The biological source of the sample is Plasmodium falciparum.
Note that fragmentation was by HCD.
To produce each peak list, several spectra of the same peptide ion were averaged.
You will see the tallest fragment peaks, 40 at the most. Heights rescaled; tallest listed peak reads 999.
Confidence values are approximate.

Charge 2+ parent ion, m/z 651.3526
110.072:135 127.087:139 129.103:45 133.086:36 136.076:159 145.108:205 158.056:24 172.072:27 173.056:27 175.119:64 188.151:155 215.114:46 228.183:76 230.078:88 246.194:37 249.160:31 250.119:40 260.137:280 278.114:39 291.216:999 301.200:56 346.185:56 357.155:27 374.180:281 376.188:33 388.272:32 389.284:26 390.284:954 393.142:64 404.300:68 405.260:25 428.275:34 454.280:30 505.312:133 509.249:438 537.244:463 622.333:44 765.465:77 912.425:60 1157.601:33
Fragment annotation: 291.22 y1 +K[iTRAQ4plex]; 390.28 y2 +V; 505.31 y3 +D; 765.47 y5 +IF; 260.14 b1 +[iTRAQ4plex]-D; 374.18 b2 +N; 537.24 b3 +Y; 912.43 b6 +IFD; 357.16 b2-NH3; 346.19 a2; 509.25 a3; 250.12 internal NY-CO; 278.11 internal NY; 376.19 internal IFD; 136.08 immonium Y; 145.11 whole tag
Putative peptide: [iTRAQ4plex]-DNYIFDVK[iTRAQ4plex] - 0.99
Mods: an iTRAQ 4-plex tag on the N-terminus and an iTRAQ 4-plex tag on K8 | Monoisotopic mass: 1300.6907 Da | Share of listed intensity explained: 76% | Backbone bonds with an ion: 6 of 7